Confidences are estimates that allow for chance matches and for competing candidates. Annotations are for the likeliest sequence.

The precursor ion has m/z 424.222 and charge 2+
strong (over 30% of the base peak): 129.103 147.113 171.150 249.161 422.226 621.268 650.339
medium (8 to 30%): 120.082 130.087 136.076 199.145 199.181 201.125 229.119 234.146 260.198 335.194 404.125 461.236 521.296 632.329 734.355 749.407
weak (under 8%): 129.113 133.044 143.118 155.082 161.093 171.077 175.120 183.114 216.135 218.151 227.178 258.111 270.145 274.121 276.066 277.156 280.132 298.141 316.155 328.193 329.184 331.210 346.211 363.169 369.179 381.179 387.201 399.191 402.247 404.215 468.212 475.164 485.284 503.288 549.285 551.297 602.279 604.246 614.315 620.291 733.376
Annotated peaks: y1 147.113; y2 218.151; y3 346.211; y4 461.236; y5 621.268; y6 734.355; b2 227.178; b3 387.201; y1-H2O 129.103; y1-NH3 130.087; y2-NH3 201.125; y3-NH3 329.184; y5-NH3 604.246; a2 199.181; internal C[Carbamidomethyl]DQ 404.125; internal C[Carbamidomethyl]DQA 475.164; imm C(cam) 133.044
Sequence: ILC[Carbamidomethyl]DQAK (prob. 0.99)
PTMs: carbamidomethylation on C3 | Theoretical neutral mass: 846.4269 Da | Share of listed intensity explained: 30% | Bond coverage: 6 of 6 | Neutral mass: 846.429 Da

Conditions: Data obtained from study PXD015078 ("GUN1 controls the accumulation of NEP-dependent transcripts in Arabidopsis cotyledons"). Species sampled: Arabidopsis thaliana. Sample conditions: strain: Col-0; genotype: wild type; material: seedlings (cotyledons); treatment: lincomycin; time: 6 days after sowing; extract: soluble protein fraction. Proteins were subjected to digestion with trypsin. Spectra were acquired on Q Exactive.